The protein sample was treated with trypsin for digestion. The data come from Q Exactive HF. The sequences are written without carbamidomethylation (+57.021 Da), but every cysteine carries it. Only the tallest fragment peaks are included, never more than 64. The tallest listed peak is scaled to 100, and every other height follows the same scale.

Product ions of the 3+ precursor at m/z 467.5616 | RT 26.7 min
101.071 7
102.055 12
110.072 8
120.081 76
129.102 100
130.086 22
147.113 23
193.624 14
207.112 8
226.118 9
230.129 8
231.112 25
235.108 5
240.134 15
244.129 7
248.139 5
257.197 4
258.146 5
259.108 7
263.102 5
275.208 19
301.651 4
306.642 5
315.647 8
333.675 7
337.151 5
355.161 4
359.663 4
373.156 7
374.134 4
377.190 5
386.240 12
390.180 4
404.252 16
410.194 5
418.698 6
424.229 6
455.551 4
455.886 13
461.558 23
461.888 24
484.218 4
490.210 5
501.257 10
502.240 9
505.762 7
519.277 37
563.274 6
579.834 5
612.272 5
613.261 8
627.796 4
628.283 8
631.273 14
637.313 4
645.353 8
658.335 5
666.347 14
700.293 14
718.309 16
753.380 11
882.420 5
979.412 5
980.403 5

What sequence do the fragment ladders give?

From precursor m/z 467.5616 and charge 3+, the neutral mass comes to 1399.663 Da.

In the y series, reading runs from the C-terminus and begins at water plus a proton (19.018):
y1 147.113: +128.095 = K
y2 275.208: +128.095 = K
y3 404.252: +129.044 = E
y4 519.277: +115.025 = D
y5 666.347: +147.070 = F
y6 753.380: +87.033 = S
y7 882.420: +129.040 = E
Final y -> MH+: 518.25 = a gap, not read here

Together the steps give {518.25}ESFDEKK, with each open stretch written as its mass.

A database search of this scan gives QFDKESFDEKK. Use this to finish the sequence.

- QFDK: calculated 518.249, observed 518.25
Total: 1399.662 Da calculated, 1399.663 Da from the precursor.

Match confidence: 0.99
Peak assignments: {"a1": 101.07, "immonium E": 102.06, "immonium F": 120.08, "y1-H2O": 129.10, "y1-NH3": 130.09, "y1": 147.11, "y3-H2O^2+": 193.62, "int. SF-CO": 207.11, "int. SF": 235.11, "int. KE-H2O": 240.13, "int. DK": 244.13, "a2": 248.14, "y2-H2O": 257.20, "int. KE": 258.15, "b2-NH3": 259.11, "int. FD": 263.10, "y2": 275.21, "b5-H2O^2+": 315.65, "y5^2+": 333.68, "b3-NH3": 374.13, "y6^2+": 377.19, "y3-H2O": 386.24, "y3": 404.25, "prec-H2O^3+": 461.56, "prec-NH3^3+": 461.89, "b8-H2O^2+": 490.21, "y8^2+": 505.76, "y4": 519.28, "y9^2+": 563.27, "b5-NH3": 631.27, "y5": 666.35, "b6-NH3": 718.31, "y6": 753.38, "y7": 882.42, "b8-H2O": 979.41, "b8-NH3": 980.40}